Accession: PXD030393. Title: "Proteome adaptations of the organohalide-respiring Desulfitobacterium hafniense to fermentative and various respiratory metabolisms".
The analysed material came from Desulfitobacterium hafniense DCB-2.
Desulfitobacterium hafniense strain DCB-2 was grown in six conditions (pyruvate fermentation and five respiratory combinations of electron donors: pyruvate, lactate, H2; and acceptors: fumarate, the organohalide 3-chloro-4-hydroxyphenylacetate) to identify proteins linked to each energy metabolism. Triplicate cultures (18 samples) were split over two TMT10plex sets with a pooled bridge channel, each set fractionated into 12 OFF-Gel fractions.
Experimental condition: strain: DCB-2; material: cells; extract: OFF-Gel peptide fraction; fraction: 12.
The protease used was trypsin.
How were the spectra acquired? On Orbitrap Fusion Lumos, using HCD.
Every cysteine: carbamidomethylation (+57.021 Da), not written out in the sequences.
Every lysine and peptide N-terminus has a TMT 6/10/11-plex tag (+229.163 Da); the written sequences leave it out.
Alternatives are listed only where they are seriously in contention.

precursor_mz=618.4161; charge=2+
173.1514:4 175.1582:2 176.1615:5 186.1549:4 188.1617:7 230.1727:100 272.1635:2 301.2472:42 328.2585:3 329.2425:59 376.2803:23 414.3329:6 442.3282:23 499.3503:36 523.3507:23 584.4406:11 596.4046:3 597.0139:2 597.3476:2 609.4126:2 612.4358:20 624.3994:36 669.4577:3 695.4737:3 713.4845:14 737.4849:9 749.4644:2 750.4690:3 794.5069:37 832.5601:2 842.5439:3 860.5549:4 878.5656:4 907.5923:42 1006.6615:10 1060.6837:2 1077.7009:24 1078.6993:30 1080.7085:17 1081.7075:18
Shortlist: {"VIGITFK": "near certain"}
Formula: C54[13C]8H104N10[15N]2O13
Monoisotopic mass: 1234.8055 Da
Precursor error: +9.8 ppm
Explained intensity: 78%
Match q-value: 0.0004
Assignments:
173.1514 4 n/a
175.1582 2 n/a
176.1615 5 n/a
186.1549 4 n/a
188.1617 7 n/a
230.1727 100 intact tag
272.1635 2 int GIT
301.2472 42 a1
328.2585 3 n/a
329.2425 59 b1
376.2803 23 y1
414.3329 6 a2
442.3282 23 b2
499.3503 36 b3
523.3507 23 y2
584.4406 11 a4
596.4046 3 n/a
597.0139 2 n/a
597.3476 2 n/a
609.4126 2 prec-18^2+
612.4358 20 b4
624.3994 36 y3
669.4577 3 n/a
695.4737 3 b5-18
713.4845 14 b5
737.4849 9 y4
749.4644 2 n/a
750.4690 3 n/a
794.5069 37 y5
832.5601 2 a6
842.5439 3 b6-18
860.5549 4 b6
878.5656 4 n/a
907.5923 42 y6
1006.6615 10 n/a
1060.6837 2 n/a
1077.7009 24 n/a
1078.6993 30 n/a
1080.7085 17 n/a
1081.7075 18 n/a